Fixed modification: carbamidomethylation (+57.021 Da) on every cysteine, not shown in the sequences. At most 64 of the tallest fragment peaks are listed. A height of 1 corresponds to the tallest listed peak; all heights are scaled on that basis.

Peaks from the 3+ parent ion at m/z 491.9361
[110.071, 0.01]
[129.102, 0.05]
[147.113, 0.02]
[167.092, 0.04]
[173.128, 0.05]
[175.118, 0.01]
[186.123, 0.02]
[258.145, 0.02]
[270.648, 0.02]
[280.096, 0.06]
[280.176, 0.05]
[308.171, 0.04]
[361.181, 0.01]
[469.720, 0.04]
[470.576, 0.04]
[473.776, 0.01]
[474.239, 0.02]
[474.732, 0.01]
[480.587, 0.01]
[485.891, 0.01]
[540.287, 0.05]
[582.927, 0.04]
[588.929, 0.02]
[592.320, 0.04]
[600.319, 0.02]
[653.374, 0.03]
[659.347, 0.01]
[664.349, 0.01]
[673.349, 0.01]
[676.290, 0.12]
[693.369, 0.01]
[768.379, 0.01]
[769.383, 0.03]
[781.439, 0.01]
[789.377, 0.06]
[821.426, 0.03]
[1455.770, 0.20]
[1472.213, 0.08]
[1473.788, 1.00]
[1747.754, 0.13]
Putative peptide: RPPPSGTQIHQQK
Assignment confidence: fairly confident
Other candidates: none close
Theoretical neutral mass: 1472.7848 Da | Mass error: +1.1 ppm | Share of listed intensity explained: 54% | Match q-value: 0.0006 | Protein: T-cell surface antigen CD2 (Cd2, P08920) | Species: Mus musculus | Residues whose order the peaks leave open: P2-G6, H10-Q11
Interpreted peaks:
[110.071, 0.01] (H immonium)
[129.102, 0.05] (y1-H2O)
[147.113, 0.02] (y1)
[167.092, 0.04] (none)
[173.128, 0.05] (none)
[175.118, 0.01] (none)
[186.123, 0.02] (none)
[258.145, 0.02] (y2-NH3)
[270.648, 0.02] (y4 2+)
[280.096, 0.06] (none)
[280.176, 0.05] (none)
[308.171, 0.04] (none)
[361.181, 0.01] (none)
[469.720, 0.04] (none)
[470.576, 0.04] (none)
[473.776, 0.01] (none)
[474.239, 0.02] (none)
[474.732, 0.01] (none)
[480.587, 0.01] (none)
[485.891, 0.01] (none)
[540.287, 0.05] (y4)
[582.927, 0.04] (none)
[588.929, 0.02] (none)
[592.320, 0.04] (b6)
[600.319, 0.02] (b11 2+)
[653.374, 0.03] (y5)
[659.347, 0.01] (y12 2+)
[664.349, 0.01] (b12 2+)
[673.349, 0.01] (none)
[676.290, 0.12] (none)
[693.369, 0.01] (b7)
[768.379, 0.01] (none)
[769.383, 0.03] (none)
[781.439, 0.01] (y6)
[789.377, 0.06] (none)
[821.426, 0.03] (b8)
[1455.770, 0.20] (none)
[1472.213, 0.08] (none)
[1473.788, 1.00] (prec)
[1747.754, 0.13] (none)

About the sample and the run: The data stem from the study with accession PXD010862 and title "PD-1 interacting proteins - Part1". Taxonomy: Mus musculus. Sample conditions: material: CD4+ effector T cells; extract: Strep-Tactin affinity purification of PD-1 complexes. Protein digestion was performed with trypsin. The mass spectrometer used for acquisition was Orbitrap Fusion Lumos. Fragments with a clear isotope pattern were recalculated as singly charged ions.